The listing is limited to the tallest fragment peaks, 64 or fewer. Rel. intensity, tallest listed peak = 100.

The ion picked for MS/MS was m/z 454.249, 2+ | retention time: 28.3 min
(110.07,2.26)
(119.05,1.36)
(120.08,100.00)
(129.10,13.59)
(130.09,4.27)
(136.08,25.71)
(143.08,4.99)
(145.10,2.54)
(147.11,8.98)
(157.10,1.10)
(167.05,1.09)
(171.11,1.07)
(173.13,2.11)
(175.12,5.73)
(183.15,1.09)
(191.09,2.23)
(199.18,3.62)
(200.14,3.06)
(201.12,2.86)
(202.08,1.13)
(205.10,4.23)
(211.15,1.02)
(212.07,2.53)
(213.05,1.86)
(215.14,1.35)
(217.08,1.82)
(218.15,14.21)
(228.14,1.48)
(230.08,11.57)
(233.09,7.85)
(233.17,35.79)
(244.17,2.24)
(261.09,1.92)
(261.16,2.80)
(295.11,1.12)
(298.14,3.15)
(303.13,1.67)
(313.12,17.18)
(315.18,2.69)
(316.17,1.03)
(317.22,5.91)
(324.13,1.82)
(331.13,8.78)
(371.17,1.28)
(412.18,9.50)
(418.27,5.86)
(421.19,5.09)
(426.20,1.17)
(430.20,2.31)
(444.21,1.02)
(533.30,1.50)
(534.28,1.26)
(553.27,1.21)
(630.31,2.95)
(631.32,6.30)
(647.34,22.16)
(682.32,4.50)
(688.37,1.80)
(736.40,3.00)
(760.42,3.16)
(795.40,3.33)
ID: FINDTVAK (0.99)
Modifications: none; Chemical formula: C41H66N10O13; Calculated monoisotopic mass: 906.4811 Da; Share of listed intensity explained: 68%; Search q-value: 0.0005; Residues whose order the peaks leave open: none
Peaks accounted for: 120.08 imm. F | 129.10 y1-H2O | 130.09 y1-NH3 | 147.11 y1 | 171.11 VA internal | 200.14 y2-H2O | 201.12 y2-NH3 | 202.08 ND-CO internal | 217.08 DT internal | 218.15 y2 | 228.14 IN internal | 230.08 ND internal | 233.17 a2 | 261.16 b2 | 313.12 NDT-H2O internal | 317.22 y3 | 331.13 NDT internal | 418.27 y4 | 430.20 NDTV internal | 444.21 INDT internal | 533.30 y5 | 630.31 y6-NH3 | 647.34 y6 | 760.42 y7

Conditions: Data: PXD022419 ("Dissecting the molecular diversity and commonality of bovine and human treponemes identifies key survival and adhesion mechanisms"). Enzymatic digestion was performed using trypsin. Source instrument: Q Exactive.